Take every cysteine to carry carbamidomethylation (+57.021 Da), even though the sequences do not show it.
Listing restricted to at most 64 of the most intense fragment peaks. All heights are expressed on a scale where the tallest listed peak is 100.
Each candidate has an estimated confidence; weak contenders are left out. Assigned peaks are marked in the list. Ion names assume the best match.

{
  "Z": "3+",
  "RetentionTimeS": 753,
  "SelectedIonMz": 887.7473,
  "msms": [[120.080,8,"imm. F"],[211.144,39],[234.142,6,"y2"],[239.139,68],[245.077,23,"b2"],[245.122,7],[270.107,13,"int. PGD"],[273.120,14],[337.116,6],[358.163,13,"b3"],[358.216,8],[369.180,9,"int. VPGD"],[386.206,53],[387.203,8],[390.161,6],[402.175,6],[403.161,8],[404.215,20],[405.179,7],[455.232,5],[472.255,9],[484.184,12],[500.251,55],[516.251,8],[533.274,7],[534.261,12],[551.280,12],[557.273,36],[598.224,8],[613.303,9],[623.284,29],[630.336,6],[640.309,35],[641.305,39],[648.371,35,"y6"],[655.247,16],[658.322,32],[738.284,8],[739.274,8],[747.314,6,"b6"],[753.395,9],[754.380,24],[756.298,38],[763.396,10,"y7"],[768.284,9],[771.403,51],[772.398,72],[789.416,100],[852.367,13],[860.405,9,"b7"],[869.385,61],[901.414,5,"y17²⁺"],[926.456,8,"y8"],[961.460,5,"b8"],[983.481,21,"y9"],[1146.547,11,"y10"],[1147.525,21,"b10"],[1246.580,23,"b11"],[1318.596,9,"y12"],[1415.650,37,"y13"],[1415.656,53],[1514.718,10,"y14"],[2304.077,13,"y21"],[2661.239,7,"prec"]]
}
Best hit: DEIPEYLTGEVPGDYGYDPFGLSK
Probability: 99%
Other possibilities: none found
Cleavages seen: 14 of 23
Precursor neutral mass: 2660.220 Da
Residues whose order the peaks leave open: D1-E2, P4-Y6, G9-E10, G13-D14, P19-L22, S23-K24

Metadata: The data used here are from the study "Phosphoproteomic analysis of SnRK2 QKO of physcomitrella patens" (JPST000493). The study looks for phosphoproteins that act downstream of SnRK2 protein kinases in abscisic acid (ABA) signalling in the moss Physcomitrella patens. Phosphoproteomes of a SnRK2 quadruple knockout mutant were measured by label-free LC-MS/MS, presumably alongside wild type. Sample conditions: organism: Physcomitrella patens. The digesting enzyme was trypsin. Run on TripleTOF 5600.